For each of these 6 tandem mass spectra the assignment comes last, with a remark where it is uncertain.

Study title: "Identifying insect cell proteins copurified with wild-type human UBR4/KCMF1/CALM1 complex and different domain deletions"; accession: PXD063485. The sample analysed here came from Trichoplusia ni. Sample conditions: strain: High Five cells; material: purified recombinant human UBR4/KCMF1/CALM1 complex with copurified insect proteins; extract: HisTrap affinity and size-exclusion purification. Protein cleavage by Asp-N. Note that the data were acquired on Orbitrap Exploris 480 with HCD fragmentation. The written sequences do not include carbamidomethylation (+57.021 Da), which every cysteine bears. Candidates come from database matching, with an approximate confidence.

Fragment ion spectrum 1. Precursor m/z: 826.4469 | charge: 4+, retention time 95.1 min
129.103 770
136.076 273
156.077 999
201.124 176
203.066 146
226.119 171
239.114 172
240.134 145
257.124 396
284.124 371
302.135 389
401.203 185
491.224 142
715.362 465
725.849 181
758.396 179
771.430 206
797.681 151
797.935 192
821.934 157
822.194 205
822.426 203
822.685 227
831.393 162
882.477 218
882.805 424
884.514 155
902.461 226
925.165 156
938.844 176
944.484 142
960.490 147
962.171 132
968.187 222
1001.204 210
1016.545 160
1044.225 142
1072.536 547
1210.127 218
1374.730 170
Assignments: {"Imm-Y": 136.076, "y1": 156.077, "internal-SI": 201.124, "b2": 203.066, "internal-PQ": 226.119, "y2-H2O": 239.114, "y2": 257.124, "b3-H2O": 284.124, "b3": 302.135, "b4": 401.203, "y4": 491.224, "y19^3": 715.362, "b7": 771.430, "y28^4": 797.681, "y28^4 13C": 797.935, "p-H2O^4": 821.934, "p-NH3^4": 822.194, "y23^3": 882.477, "y23^3 13C": 882.805, "b8": 884.514, "y16^2": 902.461, "y24^3": 925.165, "y25^3": 968.187, "y26^3": 1001.204, "y19^2": 1072.536, "y21^2": 1210.127}
Putative peptide: DSVVEKLIFKPQDVVSIRAKDSDLEYATH
Probability: 90%
Precursor error: +11.8 ppm; Order taken from the database: F9-K10, P11-D13, V14-E25, Y26-A27

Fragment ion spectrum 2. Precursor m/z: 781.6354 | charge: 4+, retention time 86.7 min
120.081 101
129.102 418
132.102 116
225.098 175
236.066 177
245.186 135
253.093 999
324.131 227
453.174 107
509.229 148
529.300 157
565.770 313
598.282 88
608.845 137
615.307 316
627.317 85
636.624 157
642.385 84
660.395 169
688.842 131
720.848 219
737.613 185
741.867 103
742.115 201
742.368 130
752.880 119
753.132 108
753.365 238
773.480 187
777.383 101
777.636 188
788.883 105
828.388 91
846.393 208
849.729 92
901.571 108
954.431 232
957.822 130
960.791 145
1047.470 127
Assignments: {"Imm-F": 120.081, "y1": 132.102, "a2": 225.098, "y2": 245.186, "b2": 253.093, "b3": 324.131, "b4": 453.174, "b9^2": 509.229, "b10^2": 565.770, "b16^3": 598.282, "y11^2": 608.845, "b11^2": 615.307, "b17^3": 636.624, "y6-H2O": 642.385, "y6": 660.395, "b12^2": 688.842, "y27^4": 752.880, "y27^4 13C": 753.132, "b13^2": 753.365, "y7": 773.480, "p-NH3^4": 777.383, "p-NH3^4 13C": 777.636, "b14^2": 788.883, "b15^2": 846.393, "y8": 901.571, "b17^2": 954.431, "y26^3": 957.822, "b19^2": 1047.470}
Putative peptide: DHAEAEARHLVFEADTDADEKLTKGEIL
Probability: 99%
Precursor error: -1.0 ppm; Organism: Trichoplusia ni; Order taken from the database: A5-H9, A18-D19, T23-E26

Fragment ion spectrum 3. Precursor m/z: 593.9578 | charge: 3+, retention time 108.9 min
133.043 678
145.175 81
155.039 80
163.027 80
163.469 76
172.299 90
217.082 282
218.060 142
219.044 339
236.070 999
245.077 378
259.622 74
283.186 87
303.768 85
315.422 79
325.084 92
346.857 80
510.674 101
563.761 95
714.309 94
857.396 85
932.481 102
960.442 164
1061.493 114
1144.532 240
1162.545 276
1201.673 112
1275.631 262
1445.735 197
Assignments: {"Imm-C(cam)": 133.043, "a2": 217.082, "y2-H2O": 218.060, "y2": 236.070, "b2": 245.077, "b8": 960.442, "b9": 1061.493, "b10-H2O": 1144.532, "b10": 1162.545, "b11": 1275.631, "b13": 1445.735}
Putative peptide: DEVSERMLTTLIGVCG
Probability: 90%
Precursor error: -1.5 ppm; Organism: Trichoplusia ni; Order taken from the database: D1-E2, V3-L8, I12-G13, C15-G16

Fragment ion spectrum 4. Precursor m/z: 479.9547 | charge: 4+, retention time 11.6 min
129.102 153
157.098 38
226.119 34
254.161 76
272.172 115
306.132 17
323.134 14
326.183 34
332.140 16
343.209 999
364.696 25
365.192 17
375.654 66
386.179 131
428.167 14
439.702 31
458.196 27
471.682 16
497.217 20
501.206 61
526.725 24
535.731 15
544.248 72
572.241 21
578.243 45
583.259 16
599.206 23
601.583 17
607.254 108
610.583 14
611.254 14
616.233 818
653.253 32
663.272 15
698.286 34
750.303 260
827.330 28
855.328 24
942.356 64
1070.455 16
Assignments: {"a2": 157.098, "y6^2": 375.654, "y7^2": 439.702, "y8^2": 497.217, "y14^3": 578.243, "y15^3": 607.254, "y5": 653.253, "y6": 750.303}
Putative peptide: PSHRSDDEDKPCRACS
Probability: 90%
Precursor error: -0.2 ppm; Organism: Trichoplusia ni; Order taken from the database: H3-E8, C12-S16

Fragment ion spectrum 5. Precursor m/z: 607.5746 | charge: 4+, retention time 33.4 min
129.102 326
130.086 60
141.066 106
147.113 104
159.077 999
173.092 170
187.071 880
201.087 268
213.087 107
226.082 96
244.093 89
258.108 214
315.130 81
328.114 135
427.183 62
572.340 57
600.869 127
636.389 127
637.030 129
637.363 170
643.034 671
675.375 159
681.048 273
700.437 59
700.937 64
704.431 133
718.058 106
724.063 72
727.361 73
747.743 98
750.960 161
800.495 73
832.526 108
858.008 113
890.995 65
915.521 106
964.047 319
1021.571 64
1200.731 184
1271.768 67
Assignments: {"y1-H2O": 129.102, "y1-NH3": 130.086, "y1": 147.113, "a2": 159.077, "internal-TA": 173.092, "b2": 187.071, "internal-AE": 201.087, "internal-PD": 213.087, "internal-EN-H2O": 226.082, "internal-EN": 244.093, "b3": 258.108, "internal-AEN": 315.130, "internal-PDD": 328.114, "internal-PDDV": 427.183, "y16^3": 572.340, "y11^2": 600.869, "y12^2": 636.389, "y18^3": 643.034, "y19^3": 681.048, "y13^2": 700.437, "y13^2 13C": 700.937, "y6": 704.431, "y20^3": 724.063, "y21^3": 747.743, "y14^2": 750.960, "y15^2": 800.495, "y7": 832.526, "y16^2": 858.008, "y17^2": 915.521, "y18^2": 964.047, "y11": 1200.731, "y12": 1271.768}
Putative peptide: DAAENPDDVTKAPTAVKETKAKK
Probability: 99%
Precursor error: +1.7 ppm; Organism: Trichoplusia ni; Order taken from the database: D1-A2, P13-V16, E18-K22

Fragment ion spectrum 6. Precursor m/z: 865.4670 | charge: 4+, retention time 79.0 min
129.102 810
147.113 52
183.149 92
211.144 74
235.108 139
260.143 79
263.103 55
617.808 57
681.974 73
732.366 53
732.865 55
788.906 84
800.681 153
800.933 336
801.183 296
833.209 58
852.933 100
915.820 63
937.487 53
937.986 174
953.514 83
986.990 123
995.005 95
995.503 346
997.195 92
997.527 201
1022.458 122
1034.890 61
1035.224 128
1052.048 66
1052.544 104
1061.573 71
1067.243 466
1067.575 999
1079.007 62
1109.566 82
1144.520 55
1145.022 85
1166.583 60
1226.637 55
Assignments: {"y1-H2O": 129.102, "y1": 147.113, "b2": 260.143, "y28^4": 800.681, "y28^4 13C": 800.933, "y28^4 13C2": 801.183, "y24^3": 915.820, "y25^3": 953.514, "y26^3": 997.195, "y26^3 13C": 997.527, "y27^3": 1034.890, "y27^3 13C": 1035.224, "b18-NH3^2": 1061.573, "y28^3": 1067.243, "y28^3 13C": 1067.575}
Putative peptide: MKPLMLQGHERAITQIKYNREGDLLFSAAK
Probability: 60%